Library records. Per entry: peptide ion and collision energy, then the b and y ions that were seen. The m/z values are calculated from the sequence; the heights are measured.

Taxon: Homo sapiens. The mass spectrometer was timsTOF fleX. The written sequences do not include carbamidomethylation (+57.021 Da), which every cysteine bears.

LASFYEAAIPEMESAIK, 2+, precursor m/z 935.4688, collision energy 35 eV
418.266 (27) = y4
582.292 (15) = b5
678.349 (20) = y6
711.335 (18) = b6
782.372 (19) = b7
807.392 (3) = y7
853.409 (25) = b8
904.444 (100) = y8
966.493 (33) = b9
1017.529 (16) = y9
1063.546 (11) = b10
1088.566 (21) = y10
1159.603 (7) = y11
1288.645 (16) = y12
1451.709 (12) = y13

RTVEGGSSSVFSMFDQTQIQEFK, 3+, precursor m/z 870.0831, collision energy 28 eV
294.181 (100) = y2
357.224 (47) = b3
423.224 (97) = y3
480.741 (58) = b10(2+)
486.267 (31) = b4
543.289 (28) = b5
551.282 (65) = y4
554.275 (48) = b11(2+)
568.783 (59) = y9(2+)
597.791 (47) = b12(2+)
600.310 (26) = b6
642.317 (72) = y10(2+)
663.311 (63) = b13(2+)
664.366 (96) = y5
687.342 (42) = b7
707.837 (61) = y11(2+)
736.846 (42) = b14(2+)
751.353 (48) = y12(2+)
774.374 (25) = b8
792.425 (48) = y6
794.359 (35) = b15(2+)
824.887 (32) = y13(2+)
858.388 (65) = b16(2+)
861.406 (25) = b9
893.473 (28) = y7
908.912 (29) = b17(2+)
960.474 (72) = b10
961.454 (51) = y16(2+)
972.941 (37) = b18(2+)
1021.531 (18) = y8
1029.484 (32) = b19(2+)
1093.513 (76) = b20(2+)
1107.543 (47) = b11
1136.558 (42) = y9
1158.034 (13) = b21(2+)
1194.575 (33) = b12
1231.568 (36) = b22(2+)
1283.627 (14) = y10
1472.684 (23) = b14
1501.699 (11) = y12

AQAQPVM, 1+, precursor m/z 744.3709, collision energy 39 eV
271.140 (52) = b3
346.180 (100) = y3
399.199 (26) = b4
474.238 (60) = y4
496.251 (34) = b5
545.275 (66) = y5
595.320 (66) = b6

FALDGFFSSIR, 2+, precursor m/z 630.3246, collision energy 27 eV
219.113 (46) = b2
332.197 (33) = b3
375.235 (22) = y3
447.224 (52) = b4
462.267 (32) = y4
504.245 (100) = b5
609.336 (74) = y5
756.404 (29) = y6
813.425 (76) = y7
928.452 (56) = y8
1041.536 (75) = y9
1112.573 (61) = y10